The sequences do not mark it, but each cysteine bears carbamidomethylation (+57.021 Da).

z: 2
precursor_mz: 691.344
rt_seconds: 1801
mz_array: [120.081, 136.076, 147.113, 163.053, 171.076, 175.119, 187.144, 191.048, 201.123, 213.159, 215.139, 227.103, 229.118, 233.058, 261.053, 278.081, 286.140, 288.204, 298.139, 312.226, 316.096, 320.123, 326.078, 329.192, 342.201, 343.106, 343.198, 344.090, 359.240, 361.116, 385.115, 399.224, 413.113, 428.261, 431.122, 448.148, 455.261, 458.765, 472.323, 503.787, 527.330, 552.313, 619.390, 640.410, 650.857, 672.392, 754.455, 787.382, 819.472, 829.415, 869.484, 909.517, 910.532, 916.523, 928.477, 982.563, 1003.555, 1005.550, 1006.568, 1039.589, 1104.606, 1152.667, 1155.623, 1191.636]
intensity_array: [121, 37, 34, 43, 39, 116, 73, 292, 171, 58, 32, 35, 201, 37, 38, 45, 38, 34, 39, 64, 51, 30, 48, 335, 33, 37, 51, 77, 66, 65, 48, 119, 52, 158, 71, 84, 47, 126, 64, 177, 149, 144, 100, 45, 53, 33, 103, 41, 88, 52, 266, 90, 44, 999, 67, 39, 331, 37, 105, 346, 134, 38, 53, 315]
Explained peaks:
175.12 y1 +R
288.20 y2 +L
359.24 y3 +A
472.32 y4 +L
619.39 y5 +F
819.47 y7 +EA
916.52 y8 +P
458.77 y8++
1003.56 y9 +S
1104.61 y10 +T
1191.64 y11 +S
191.05 b1 +[+43.0058]-M[+15.9949]
278.08 b2 +S
361.12 b3-H2O
448.15 b4-H2O
163.05 a1
227.10 int(PE)
286.14 int(TSP)
298.14 int(PEA)
120.08 imm(F)
What it could be:
1. [+43.0058]-M[+15.9949]STSPEAFLALR	firm, 99%
Modifications: carbamylation on the N-terminus and oxidation on M1
Chemical formula: C59H96N16O20S
Explained intensity: 45%
Precursor neutral mass: 1380.673 Da
Residues whose order the peaks leave open: E6-A7

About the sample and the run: The sample analysed here came from Homo sapiens. Protease used: trypsin. Fragmentation: HCD.